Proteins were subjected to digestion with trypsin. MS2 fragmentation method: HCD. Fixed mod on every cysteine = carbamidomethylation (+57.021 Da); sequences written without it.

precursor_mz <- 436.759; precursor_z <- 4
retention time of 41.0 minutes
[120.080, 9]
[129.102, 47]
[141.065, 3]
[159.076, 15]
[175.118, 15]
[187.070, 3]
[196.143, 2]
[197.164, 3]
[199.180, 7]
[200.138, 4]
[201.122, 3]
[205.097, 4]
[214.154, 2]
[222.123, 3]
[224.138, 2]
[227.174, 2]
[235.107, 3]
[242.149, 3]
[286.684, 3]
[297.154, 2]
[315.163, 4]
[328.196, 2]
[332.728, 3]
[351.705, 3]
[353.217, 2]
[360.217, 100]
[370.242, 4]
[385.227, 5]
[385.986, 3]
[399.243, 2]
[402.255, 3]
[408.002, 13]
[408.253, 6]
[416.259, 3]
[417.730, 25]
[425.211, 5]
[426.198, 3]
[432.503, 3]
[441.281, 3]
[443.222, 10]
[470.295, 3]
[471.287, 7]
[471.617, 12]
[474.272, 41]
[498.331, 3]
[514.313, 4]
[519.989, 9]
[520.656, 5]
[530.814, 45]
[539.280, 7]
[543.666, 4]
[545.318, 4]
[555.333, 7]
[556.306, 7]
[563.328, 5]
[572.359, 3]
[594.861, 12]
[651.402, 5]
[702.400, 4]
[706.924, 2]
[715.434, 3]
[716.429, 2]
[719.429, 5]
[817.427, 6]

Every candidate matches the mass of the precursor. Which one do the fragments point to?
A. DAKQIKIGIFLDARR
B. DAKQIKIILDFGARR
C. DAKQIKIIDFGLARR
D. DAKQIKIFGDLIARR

DAKQIKIIDFGLARR, option C. Totals of matched b and y ions: 14 for A, 15 for B, 19 for C and 14 for D.

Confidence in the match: 99%
Peak assignments: {"360.217": "y6++", "530.814": "y9++", "474.272": "y8++", "417.730": "y7++", "175.118": "y1+", "159.076": "a2+", "408.002": "y14++++", "594.861": "y10++", "443.222": "b4+", "120.080": "imm(F)", "519.989": "y13+++", "555.333": "y5-NH3+", "556.306": "b5+", "539.280": "b5-NH3+", "199.180": "internal II-CO", "817.427": "y7-NH3+", "408.253": "y14++++ 13C", "651.402": "y11++", "385.227": "y3-NH3+", "425.211": "b4-H2O+", "719.429": "y6+", "702.400": "y6-NH3+", "315.163": "b3+", "200.138": "internal AK", "205.097": "internal FG", "370.242": "internal KQI", "543.666": "y14+++", "351.705": "y6-NH3++", "715.434": "y12++", "242.149": "internal QI", "432.503": "precursor-NH3++++", "426.198": "b4-NH3+", "402.255": "y3+", "470.295": "internal KIID", "286.684": "y5++", "572.359": "y5+", "441.281": "internal AKQI", "187.070": "b2+", "399.243": "b7++", "328.196": "internal AKQ", "297.154": "b3-H2O+", "227.174": "internal II", "214.154": "internal QI-CO", "706.924": "y12-NH3++"}